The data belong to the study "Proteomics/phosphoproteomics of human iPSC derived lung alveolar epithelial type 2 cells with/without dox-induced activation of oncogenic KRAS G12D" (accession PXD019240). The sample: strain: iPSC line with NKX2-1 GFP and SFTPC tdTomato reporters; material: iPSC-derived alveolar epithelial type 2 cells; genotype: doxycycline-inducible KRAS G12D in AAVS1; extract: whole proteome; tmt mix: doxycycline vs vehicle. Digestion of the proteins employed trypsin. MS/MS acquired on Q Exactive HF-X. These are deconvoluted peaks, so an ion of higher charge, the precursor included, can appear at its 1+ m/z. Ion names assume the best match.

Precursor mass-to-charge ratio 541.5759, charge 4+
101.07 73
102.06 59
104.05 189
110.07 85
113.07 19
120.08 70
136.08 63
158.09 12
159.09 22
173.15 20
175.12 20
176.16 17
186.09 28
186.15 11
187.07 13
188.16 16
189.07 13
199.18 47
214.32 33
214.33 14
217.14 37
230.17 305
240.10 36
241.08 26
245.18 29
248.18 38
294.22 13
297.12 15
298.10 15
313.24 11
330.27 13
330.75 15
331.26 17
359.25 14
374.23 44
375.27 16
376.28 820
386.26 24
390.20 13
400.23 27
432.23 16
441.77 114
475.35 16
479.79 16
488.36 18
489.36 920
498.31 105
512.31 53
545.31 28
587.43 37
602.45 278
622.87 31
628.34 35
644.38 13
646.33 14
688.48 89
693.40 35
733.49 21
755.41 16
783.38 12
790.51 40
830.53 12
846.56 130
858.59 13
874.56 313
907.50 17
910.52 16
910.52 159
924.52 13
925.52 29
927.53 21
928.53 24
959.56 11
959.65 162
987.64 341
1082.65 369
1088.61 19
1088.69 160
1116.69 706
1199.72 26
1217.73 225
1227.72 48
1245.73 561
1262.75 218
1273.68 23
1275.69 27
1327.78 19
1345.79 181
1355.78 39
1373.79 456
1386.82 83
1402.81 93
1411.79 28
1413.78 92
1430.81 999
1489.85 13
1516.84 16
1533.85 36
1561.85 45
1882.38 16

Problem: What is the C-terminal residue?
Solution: That is lysine (K).

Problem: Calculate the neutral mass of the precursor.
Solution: That works out to 2162.274 Da: (m/z − 1.00728) × 4.

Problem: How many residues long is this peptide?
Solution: 12 residues long.

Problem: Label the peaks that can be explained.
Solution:
  376.28 y(1)
  489.36 y(2)
  245.18 y(2)(2+)
  602.45 y(3)
  733.49 y(4)
  790.51 y(5)
  587.43 b(1)
  294.22 b(1)(2+)
  688.48 b(2)
  874.56 b(3)
  987.64 b(4)
  1116.69 b(5)
  1245.73 b(6)
  1373.79 b(7)
  1430.81 b(8)
  1561.85 b(9)
  359.25 y(1)-17
  1227.72 b(6)-18
  1355.78 b(7)-18
  1413.78 b(8)-17
  846.56 a(3)
  959.65 a(4)
  1088.69 a(5)
  1217.73 a(6)
  1345.79 a(7)
  1402.81 a(8)
  1533.85 a(9)
  158.09 QG-28 internal
  186.09 QG internal
  189.07 GM internal
  101.07 imm. Q
  102.06 imm. E
  104.05 imm. M
  159.09 imm. W
  230.17 whole tag

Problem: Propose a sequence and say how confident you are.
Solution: (tmt)-K(tmt)TWLEEQGMILK(tmt), 99%